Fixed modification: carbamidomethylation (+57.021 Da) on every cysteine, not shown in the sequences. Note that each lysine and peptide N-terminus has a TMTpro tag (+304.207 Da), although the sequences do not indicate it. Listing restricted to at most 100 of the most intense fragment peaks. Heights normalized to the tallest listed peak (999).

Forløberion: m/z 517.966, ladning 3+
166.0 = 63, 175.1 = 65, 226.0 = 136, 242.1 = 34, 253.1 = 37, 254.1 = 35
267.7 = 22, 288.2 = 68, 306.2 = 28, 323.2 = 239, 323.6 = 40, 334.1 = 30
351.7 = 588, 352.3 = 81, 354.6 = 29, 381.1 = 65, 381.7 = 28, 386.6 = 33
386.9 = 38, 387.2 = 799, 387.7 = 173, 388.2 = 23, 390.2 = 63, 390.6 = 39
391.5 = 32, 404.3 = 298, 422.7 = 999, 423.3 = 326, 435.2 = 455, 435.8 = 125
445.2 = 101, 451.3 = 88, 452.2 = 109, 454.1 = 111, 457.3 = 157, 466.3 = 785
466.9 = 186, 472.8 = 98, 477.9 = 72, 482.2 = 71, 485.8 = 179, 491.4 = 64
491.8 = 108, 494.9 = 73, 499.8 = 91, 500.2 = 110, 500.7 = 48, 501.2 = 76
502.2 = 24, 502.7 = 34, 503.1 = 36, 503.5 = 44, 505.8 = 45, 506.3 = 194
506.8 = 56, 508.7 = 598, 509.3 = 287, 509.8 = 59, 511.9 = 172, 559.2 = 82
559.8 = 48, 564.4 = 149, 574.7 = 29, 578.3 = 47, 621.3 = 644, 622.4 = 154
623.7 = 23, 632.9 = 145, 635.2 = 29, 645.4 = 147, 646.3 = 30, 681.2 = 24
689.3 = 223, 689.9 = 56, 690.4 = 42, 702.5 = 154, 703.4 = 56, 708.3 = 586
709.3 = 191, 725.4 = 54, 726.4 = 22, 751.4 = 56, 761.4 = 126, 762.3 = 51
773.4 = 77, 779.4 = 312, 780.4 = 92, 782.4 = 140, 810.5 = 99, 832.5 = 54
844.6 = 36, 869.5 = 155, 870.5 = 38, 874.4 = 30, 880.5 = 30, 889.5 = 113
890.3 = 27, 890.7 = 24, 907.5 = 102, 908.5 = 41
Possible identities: {"VIQGAASGEFLR": 0.99}
Modified residues: only the fixed ones; Elemental formula: C63[13C]7H115N17[15N]2O20; Explained intensity: 62%; Cleavages seen: 10 of 11; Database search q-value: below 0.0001; Measured neutral mass: 1550.876 Da; Order taken from the database: I2-Q3
Identified fragments: 422.7 -> b6^2; 387.2 -> b5^2; 466.3 -> b7^2; 621.3 -> y5; 351.7 -> b4^2; 708.3 -> y6; 435.2 -> y3; 779.4 -> y7; 404.3 -> b1; 509.3 -> y10-H2O^2; 689.3 -> b11^2; 709.3 -> y6 M+1; 485.8 -> b8-H2O^2; 511.9 -> precursor-H2O^3; 457.3 -> b7-H2O^2; 702.5 -> b4; 622.4 -> y5 M+1; 564.4 -> y4; 645.4 -> b3; 632.9 -> b10^2; 761.4 -> y7-H2O; 889.5 -> y9-H2O; 454.1 -> y9^2; 907.5 -> y9; 780.4 -> y7 M+1; 773.4 -> b5; 288.2 -> y2; 175.1 -> y1; 390.2 -> y7^2; 703.4 -> b4 M+1; 762.3 -> y7-H2O M+1; 908.5 -> y9 M+1; 844.6 -> b6; 646.3 -> b3 M+1

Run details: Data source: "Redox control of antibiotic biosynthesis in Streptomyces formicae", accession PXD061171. In terms of species, the sample is from Streptomyces formicae. The sample: material: whole-cell biomass; medium: SFM agar; time: 5 days growth. Peptides were generated by digestion with trypsin. Precursors were fragmented using CID; instrument: Orbitrap Eclipse. Expect fragment mass errors of up to 0.5 m/z.